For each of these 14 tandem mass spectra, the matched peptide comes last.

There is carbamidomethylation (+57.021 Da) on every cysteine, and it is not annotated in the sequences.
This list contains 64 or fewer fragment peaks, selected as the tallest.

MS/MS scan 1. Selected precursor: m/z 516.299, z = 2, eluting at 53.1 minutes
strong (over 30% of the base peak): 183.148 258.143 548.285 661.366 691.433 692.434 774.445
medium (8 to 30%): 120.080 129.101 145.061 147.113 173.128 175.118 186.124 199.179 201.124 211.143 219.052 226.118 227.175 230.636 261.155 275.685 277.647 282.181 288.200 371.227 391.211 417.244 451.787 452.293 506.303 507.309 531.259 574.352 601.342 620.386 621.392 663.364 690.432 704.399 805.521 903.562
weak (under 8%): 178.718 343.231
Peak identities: 145.06 (b2); 175.12 (y1); 199.18 (int(LL-CO)); 227.18 (int(LL)); 258.14 (b3); 288.20 (y2); 343.23 (a4); 371.23 (b4); 417.24 (y3); 531.26 (y4-NH3); 548.29 (y4); 661.37 (y5); 774.45 (y6)
Assignment: SGLLLMELR (prob. 99%)
Bonds covered: 7 of 8
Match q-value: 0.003

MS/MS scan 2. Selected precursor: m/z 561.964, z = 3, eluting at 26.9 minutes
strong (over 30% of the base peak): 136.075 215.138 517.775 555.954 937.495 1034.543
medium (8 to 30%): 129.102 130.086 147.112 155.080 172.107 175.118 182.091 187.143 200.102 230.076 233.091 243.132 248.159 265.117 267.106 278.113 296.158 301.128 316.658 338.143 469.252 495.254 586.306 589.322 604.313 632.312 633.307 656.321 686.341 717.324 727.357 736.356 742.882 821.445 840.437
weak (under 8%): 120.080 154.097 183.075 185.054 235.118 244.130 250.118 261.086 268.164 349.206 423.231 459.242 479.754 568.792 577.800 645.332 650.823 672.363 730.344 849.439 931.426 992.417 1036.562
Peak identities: 129.10 (y1-H2O); 130.09 (y1-NH3); 136.08 (imm Y); 147.11 (y1); 172.11 (a2); 182.09 (b2-H2O); 183.08 (b2-NH3); 200.10 (b2); 235.12 (int(HP)); 248.16 (y2); 265.12 (int(YT)); 267.11 (int(EH)); 296.16 (b3-NH3); 316.66 (b6-H2O^2); 338.14 (int(AEH)); 349.21 (y3); 469.25 (y9^2); 495.25 (b5-H2O); 517.78 (y10^2); 555.95 (prec-H2O^3); 577.80 (b12-H2O^2); 586.31 (y11^2); 632.31 (b6-H2O); 650.82 (y12^2); 656.32 (y6); 686.34 (y13^2); 727.36 (y7); 730.34 (b7-NH3); 742.88 (y14^2); 840.44 (y8); 937.50 (y9); 1034.54 (y10)
Assignment: QALAEHPPLAGSYTTK (prob. 99%)
Bonds covered: 12 of 15
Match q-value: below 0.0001

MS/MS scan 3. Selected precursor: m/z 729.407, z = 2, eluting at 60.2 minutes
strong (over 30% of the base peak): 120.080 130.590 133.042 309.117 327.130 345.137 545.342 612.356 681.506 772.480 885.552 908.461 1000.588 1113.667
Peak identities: 327.13 (b3-H2O); 345.14 (b3); 545.34 (y4); 612.36 (y10-H2O^2); 772.48 (y6); 885.55 (y7); 1000.59 (y8); 1113.67 (y9)
Assignment: ESQLDLVQWVIK (prob. 90%)
Bonds covered: 5 of 11
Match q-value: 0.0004

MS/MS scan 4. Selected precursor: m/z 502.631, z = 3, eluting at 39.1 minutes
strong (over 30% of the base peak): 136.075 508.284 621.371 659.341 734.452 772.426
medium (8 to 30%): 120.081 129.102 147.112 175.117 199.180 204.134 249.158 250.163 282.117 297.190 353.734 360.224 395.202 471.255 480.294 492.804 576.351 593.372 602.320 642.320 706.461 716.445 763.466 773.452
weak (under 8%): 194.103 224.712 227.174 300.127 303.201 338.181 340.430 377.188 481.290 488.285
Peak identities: 129.10 (y1-H2O); 147.11 (y1); 199.18 (int(LL-CO)); 204.13 (y2); 227.17 (int(LL)); 282.12 (int(GSH)); 300.13 (int(GNQ)); 303.20 (y3); 338.18 (int(SHL)); 360.22 (y4); 377.19 (b4-H2O); 395.20 (b4); 471.26 (y5-NH3); 480.29 (a5); 488.29 (y5); 508.28 (b5); 593.37 (a6); 602.32 (y6); 621.37 (b6); 642.32 (y7-NH3); 659.34 (y7); 706.46 (a7); 716.45 (b7-H2O); 734.45 (b7); 772.43 (y8)
Assignment: LGSHLLLIGNQGVGK (prob. 99%)
Bonds covered: 11 of 14
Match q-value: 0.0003

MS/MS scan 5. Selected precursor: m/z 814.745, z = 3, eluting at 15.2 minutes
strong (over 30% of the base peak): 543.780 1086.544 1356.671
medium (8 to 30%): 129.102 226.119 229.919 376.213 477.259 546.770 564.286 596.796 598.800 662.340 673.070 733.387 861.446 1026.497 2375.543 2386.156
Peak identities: 129.10 (y1-H2O); 226.12 (int(QP)); 376.21 (y3); 477.26 (y4); 543.78 (y10^2); 564.29 (b11^2); 598.80 (y11-H2O^2); 662.34 (y6); 733.39 (y7); 861.45 (y8); 1086.54 (y10); 1356.67 (b13)
Assignment: KPPSLNSSTNTTQPQQAGQTTQK (prob. 90%)
Bonds covered: 7 of 22
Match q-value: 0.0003

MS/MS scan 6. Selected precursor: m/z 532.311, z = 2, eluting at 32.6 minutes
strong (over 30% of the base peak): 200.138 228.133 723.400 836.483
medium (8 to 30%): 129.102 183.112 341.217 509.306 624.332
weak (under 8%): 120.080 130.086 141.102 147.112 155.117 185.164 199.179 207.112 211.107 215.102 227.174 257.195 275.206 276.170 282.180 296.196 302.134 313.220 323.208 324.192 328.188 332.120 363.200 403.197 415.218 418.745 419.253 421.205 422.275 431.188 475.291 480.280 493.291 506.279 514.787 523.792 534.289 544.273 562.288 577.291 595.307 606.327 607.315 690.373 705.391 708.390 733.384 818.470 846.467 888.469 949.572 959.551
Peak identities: 120.08 (imm F); 129.10 (y1-H2O); 130.09 (y1-NH3); 147.11 (y1); 199.18 (int(LL-CO)); 200.14 (a2); 211.11 (b2-NH3); 215.10 (int(VD)); 227.17 (int(LL)); 228.13 (b2); 257.20 (y2-H2O); 275.21 (y2); 276.17 (int(FK)); 302.13 (int(VDS)); 313.22 (a3); 323.21 (b3-H2O); 324.19 (b3-NH3); 328.19 (int(LVD)); 341.22 (b3); 363.20 (int(SFK)); 415.22 (int(LVDS)); 418.75 (y7^2); 422.28 (y3); 475.29 (y8^2); 509.31 (y4); 523.79 (prec-NH3^2); 606.33 (y5-H2O); 624.33 (y5); 705.39 (y6-H2O); 723.40 (y6); 818.47 (y7-H2O); 836.48 (y7); 949.57 (y8)
Assignment: NLLVDSFKK (prob. 99%)
Bonds covered: 8 of 8
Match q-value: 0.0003

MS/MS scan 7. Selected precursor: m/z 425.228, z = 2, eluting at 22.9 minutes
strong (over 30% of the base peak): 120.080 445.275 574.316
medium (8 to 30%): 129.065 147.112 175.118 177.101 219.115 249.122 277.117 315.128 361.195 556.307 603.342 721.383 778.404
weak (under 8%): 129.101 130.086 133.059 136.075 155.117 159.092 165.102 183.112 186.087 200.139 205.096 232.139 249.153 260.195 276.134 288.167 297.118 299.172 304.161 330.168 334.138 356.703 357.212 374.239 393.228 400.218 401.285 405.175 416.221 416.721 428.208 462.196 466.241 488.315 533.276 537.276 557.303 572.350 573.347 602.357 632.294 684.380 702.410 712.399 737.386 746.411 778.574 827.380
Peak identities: 120.08 (imm F); 129.07 (b2); 129.10 (y1-H2O); 130.09 (y1-NH3); 147.11 (y1); 177.10 (int(GF-CO)); 186.09 (int(AN)); 205.10 (int(GF)); 249.12 (int(FE-CO)); 260.20 (y2); 276.13 (b3); 277.12 (int(FE)); 297.12 (int(EAN-H2O)); 315.13 (int(EAN)); 334.14 (int(GFE)); 357.21 (y3-NH3); 361.20 (y6^2); 374.24 (y3); 405.18 (b4); 416.22 (prec-H2O^2); 416.72 (prec-H2O^2 13C); 445.28 (y4); 462.20 (int(FEAN)); 556.31 (y5-H2O); 574.32 (y5); 721.38 (y6); 778.40 (y7)
Assignment: AGFEANIK (prob. 99%)
Bonds covered: 7 of 7
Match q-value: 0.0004

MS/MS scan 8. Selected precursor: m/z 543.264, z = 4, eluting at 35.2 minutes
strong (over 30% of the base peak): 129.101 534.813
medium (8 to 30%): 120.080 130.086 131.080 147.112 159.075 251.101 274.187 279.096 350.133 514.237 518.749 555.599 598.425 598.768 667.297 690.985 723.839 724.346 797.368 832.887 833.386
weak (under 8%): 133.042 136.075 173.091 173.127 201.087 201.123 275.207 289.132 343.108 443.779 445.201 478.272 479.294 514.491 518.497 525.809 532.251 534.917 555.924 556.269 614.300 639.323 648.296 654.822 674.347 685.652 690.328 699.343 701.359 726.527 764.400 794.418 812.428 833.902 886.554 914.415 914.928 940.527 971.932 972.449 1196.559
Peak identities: 120.08 (imm F); 129.10 (y1-H2O); 130.09 (y1-NH3); 133.04 (imm C(cam)); 136.08 (imm Y); 147.11 (y1); 350.13 (int(DYA)); 445.20 (y10^3); 518.50 (y16^4); 518.75 (y16^4 13C); 555.60 (y13^3); 598.77 (y9^2); 648.30 (y15^3); 667.30 (y10^2); 690.99 (y16^3); 723.84 (y11^2); 724.35 (y11^2 13C); 797.37 (y12^2); 832.89 (y13^2); 833.39 (y13^2 13C); 914.42 (y14^2); 971.93 (y15^2)
Assignment: VKDYAFIHFNERDDCLK (prob. 99%)
Bonds covered: 9 of 16
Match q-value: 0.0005

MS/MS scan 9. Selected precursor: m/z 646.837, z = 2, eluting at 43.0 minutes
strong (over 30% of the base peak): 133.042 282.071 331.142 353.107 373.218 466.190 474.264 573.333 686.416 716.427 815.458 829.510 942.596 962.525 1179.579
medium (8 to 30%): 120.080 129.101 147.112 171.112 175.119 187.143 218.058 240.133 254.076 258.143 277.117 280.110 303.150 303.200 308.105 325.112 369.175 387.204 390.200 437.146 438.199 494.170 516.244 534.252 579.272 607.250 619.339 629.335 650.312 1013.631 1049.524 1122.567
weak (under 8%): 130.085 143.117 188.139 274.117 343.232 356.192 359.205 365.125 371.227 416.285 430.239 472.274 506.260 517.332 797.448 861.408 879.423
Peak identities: 120.08 (imm F); 133.04 (imm C(cam)); 143.12 (a2); 171.11 (b2); 175.12 (y1); 303.15 (a3); 331.14 (b3); 356.19 (y3-NH3); 365.13 (int(GCF)); 373.22 (y3); 390.20 (int(FEL)); 437.15 (int(CFE)); 474.26 (y4); 494.17 (int(GCFE)); 573.33 (y5); 607.25 (b5); 686.42 (y6); 797.45 (y7-H2O); 815.46 (y7); 962.53 (y8); 1179.58 (y10)
Assignment: IGCFELVTPTR (prob. 99%)
Bonds covered: 9 of 10
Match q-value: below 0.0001

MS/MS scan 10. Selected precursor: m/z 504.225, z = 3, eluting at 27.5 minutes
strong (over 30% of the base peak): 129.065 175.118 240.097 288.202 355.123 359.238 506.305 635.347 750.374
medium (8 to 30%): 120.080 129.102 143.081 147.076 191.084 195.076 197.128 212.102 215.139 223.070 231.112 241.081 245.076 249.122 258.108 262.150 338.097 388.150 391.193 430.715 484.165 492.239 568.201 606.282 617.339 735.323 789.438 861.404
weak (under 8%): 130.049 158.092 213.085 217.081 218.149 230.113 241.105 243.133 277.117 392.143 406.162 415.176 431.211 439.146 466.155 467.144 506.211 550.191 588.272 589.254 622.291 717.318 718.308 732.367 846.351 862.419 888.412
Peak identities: 120.08 (imm F); 158.09 (y1-NH3); 175.12 (y1); 249.12 (a2); 262.15 (y2); 277.12 (b2); 388.15 (b3-H2O); 391.19 (y3); 406.16 (b3); 492.24 (y4); 588.27 (y5-H2O); 589.25 (y5-NH3); 606.28 (y5); 717.32 (y6-H2O); 735.32 (y6); 846.35 (y7-NH3)
Assignment: EFELEQENTESR (prob. 99%)
Bonds covered: 8 of 11
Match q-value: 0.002

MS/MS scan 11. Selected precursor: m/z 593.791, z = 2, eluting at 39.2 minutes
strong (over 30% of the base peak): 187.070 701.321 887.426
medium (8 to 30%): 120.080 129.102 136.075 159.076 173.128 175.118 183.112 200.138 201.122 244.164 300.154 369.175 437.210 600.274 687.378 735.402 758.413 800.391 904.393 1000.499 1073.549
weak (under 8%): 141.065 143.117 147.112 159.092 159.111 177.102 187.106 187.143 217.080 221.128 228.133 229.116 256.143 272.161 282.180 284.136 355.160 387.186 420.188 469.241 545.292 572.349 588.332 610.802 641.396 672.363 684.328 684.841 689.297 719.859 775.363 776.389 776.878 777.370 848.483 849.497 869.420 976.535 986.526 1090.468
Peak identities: 120.08 (imm F); 136.08 (imm Y); 159.08 (a2); 159.11 (int(SV-CO)); 173.13 (int(IS-CO)); 175.12 (y1); 183.11 (int(IS-H2O)); 187.07 (b2); 187.11 (int(SV)); 201.12 (int(IS)); 272.16 (a3); 300.15 (b3); 369.18 (b4-H2O); 387.19 (b4); 420.19 (y3-NH3); 437.21 (y3); 600.27 (y4); 701.32 (y5); 800.39 (y6); 869.42 (y7-H2O); 887.43 (y7); 1000.50 (y8)
Assignment: GEISVTYFDR (prob. 99%)
Bonds covered: 7 of 9
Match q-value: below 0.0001

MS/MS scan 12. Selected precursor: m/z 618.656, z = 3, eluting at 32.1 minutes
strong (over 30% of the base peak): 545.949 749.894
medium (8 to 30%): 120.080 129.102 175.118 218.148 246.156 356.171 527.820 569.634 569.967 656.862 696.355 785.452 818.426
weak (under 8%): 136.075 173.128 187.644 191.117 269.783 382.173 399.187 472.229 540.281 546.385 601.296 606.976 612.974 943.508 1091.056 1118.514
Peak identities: 120.08 (imm F); 175.12 (y1); 191.12 (a2); 246.16 (y2); 356.17 (b3); 527.82 (y9^2); 545.95 (y14^3); 569.63 (y15^3); 569.97 (y15^3 13C); 612.97 (prec-NH3^3); 656.86 (y11^2); 749.89 (y13^2); 785.45 (y7); 818.43 (y14^2)
Assignment: FAHGEEELRPSLIEAR (prob. 90%)
Bonds covered: 8 of 15
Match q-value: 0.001

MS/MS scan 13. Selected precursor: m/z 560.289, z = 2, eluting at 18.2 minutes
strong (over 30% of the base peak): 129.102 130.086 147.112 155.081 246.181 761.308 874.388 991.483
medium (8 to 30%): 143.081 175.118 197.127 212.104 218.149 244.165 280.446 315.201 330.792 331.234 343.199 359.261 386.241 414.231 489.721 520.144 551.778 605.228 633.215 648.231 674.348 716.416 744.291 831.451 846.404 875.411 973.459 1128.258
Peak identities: 129.10 (y1-H2O); 130.09 (y1-NH3); 147.11 (y1); 246.18 (y2); 359.26 (y3); 551.78 (prec-NH3^2); 648.23 (b5); 716.42 (y6); 744.29 (b6-NH3); 761.31 (b6); 831.45 (y7); 874.39 (b7); 973.46 (b8); 991.48 (y8)
Assignment: KCDDEIIVK (prob. 99%)
Bonds covered: 7 of 8
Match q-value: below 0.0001

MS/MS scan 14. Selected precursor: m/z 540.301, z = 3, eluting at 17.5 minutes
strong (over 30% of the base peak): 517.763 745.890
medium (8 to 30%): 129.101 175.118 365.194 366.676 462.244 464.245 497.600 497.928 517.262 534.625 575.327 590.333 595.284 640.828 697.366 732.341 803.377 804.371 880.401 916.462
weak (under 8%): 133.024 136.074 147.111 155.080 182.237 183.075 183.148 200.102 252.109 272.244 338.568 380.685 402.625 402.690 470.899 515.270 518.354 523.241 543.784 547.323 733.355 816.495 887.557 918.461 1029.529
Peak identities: 175.12 (y1); 252.11 (int(GGH)); 366.68 (y6^2); 462.24 (int(PIGGH)); 464.25 (y4); 497.60 (y14^3); 515.27 (y9^2); 534.63 (prec-NH3^3); 575.33 (int(PIGGHI)); 590.33 (b6); 595.28 (y5); 640.83 (y12^2); 697.37 (y13^2); 732.34 (y6); 745.89 (y14^2); 803.38 (y7); 816.50 (b8); 887.56 (b9); 916.46 (y8); 1029.53 (y9)
Assignment: KPIGGHIIAHMSTTR (prob. 99%)
Bonds covered: 10 of 14
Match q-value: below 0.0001

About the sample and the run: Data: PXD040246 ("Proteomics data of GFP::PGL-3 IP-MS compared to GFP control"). The specimen is from Caenorhabditis elegans. Sample conditions: material: embryos; treatment: heat stress (26 °C); extract: GFP-Trap immunoprecipitation. The protease here was trypsin. MS2 spectra: HCD, acquired on Orbitrap Exploris 480.